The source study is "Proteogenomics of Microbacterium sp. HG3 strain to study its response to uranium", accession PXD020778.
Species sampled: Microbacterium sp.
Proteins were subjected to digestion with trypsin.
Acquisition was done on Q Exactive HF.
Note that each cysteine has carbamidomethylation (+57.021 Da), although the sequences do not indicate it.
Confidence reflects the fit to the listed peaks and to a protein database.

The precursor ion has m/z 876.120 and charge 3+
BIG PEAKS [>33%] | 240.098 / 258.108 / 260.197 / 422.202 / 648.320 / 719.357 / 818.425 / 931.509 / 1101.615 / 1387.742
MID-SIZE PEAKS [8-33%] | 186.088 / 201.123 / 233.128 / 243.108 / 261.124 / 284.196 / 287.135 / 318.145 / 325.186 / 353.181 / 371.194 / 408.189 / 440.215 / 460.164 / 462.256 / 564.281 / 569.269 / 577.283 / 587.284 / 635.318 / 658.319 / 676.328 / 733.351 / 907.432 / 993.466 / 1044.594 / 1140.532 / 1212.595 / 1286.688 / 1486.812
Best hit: EQISFAGPYFVTGQGLLVAADSDIK (0.99)
Formula: C120H184N28O38 | Calculated monoisotopic mass: 2625.3326 Da | Intensity explained: 88% | Cleavages seen: 17 of 24
Marked peaks:
y7: 719.357
y8: 818.425
b2: 258.108
y9: 931.509
b2-H2O: 240.098
y6: 648.320
y11: 1101.615
y2: 260.197
y14: 1387.742
y4: 462.256
y13: 1286.688
b3-H2O: 353.181
y5: 577.283
b4-H2O: 440.215
int(TGQ): 287.135
int(IS): 201.123
y10: 1044.594
int(PY-CO): 233.128
b9: 993.466
b6-H2O: 658.319
b5-H2O: 587.284
b3: 371.194
int(GQ): 186.088
int(GPY): 318.145
int(GLL): 284.196
b6: 676.328
int(PYF): 408.189
int(GQG): 243.108
b10: 1140.532
b7: 733.351
y15: 1486.812
int(PY): 261.124